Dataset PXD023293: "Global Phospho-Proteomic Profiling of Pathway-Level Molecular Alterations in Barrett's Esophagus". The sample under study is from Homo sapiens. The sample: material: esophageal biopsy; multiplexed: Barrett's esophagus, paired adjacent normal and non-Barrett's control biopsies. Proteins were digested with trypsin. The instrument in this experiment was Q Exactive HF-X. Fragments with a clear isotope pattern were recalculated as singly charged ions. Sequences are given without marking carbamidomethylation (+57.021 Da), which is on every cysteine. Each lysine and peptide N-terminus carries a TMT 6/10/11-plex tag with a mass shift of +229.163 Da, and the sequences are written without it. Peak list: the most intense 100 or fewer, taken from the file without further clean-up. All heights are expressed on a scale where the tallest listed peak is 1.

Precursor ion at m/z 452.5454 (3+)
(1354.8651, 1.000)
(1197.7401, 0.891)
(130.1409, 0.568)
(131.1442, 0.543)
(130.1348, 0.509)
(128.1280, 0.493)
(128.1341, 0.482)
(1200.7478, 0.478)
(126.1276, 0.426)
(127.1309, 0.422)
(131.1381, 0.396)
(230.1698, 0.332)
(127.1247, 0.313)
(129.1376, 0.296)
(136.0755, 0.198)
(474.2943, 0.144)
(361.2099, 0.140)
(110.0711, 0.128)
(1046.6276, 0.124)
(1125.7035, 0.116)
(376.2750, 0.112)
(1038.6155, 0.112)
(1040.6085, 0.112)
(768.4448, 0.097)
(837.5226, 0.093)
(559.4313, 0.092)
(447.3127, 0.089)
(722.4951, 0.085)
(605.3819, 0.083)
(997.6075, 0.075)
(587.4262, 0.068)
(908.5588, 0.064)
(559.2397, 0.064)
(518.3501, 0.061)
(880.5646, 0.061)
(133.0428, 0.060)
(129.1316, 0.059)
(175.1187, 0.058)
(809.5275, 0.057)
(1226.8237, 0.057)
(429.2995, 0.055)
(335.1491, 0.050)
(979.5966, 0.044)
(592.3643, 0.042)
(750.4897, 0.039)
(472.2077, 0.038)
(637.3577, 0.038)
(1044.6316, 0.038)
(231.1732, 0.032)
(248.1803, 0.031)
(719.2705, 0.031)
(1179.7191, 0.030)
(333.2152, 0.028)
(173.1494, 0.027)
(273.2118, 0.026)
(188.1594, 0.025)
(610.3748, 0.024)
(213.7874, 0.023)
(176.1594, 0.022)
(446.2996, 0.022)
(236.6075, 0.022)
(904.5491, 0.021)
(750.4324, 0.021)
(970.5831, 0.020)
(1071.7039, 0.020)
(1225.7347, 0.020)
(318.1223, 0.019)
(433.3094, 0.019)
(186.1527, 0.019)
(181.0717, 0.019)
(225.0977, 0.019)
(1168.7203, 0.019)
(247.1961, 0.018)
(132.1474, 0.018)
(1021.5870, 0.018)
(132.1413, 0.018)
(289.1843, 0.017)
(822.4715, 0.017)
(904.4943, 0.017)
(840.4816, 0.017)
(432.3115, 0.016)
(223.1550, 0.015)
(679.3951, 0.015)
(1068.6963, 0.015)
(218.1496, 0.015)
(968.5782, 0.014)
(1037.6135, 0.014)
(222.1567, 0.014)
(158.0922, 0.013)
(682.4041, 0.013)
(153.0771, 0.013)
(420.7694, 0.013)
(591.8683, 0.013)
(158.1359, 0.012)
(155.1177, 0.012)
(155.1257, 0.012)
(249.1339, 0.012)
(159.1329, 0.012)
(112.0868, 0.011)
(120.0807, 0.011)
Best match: MIYCSHCR, 0.99
PTMs: only the fixed ones
Theoretical neutral mass: 1354.6147 Da
Precursor error: -0.3 ppm
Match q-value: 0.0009
From protein: Glypican-4 (GPC4, O75487)
Organism: Homo sapiens
Residues the ladder does not order: none
Annotation: 175.1187 [y1], 335.1491 [y2], 472.2077 [y3], 236.6075 [y3²⁺], 559.2397 [y4], 719.2705 [y5], 361.2099 [b1], 474.2943 [b2], 637.3577 [b3], 158.0922 [y1-NH3], 318.1223 [y2-NH3], 333.2152 [a1], 446.2996 [a2], 110.0711 [Imm-H], 112.0868 [Imm-R-NH3], 133.0428 [Imm-C(cam)], 136.0755 [Imm-Y], 230.1698 [tag ion], 126.1276 [reporter ion], 127.1247 [reporter ion], 127.1309 [reporter ion], 128.1280 [reporter ion], 128.1341 [reporter ion], 129.1316 [reporter ion], 129.1376 [reporter ion], 130.1348 [reporter ion], 130.1409 [reporter ion], 131.1381 [reporter ion], 131.1442 [reporter ion], 132.1413 [reporter ion M+1], 132.1474 [reporter ion M+1], 231.1732 [tag ion M+1]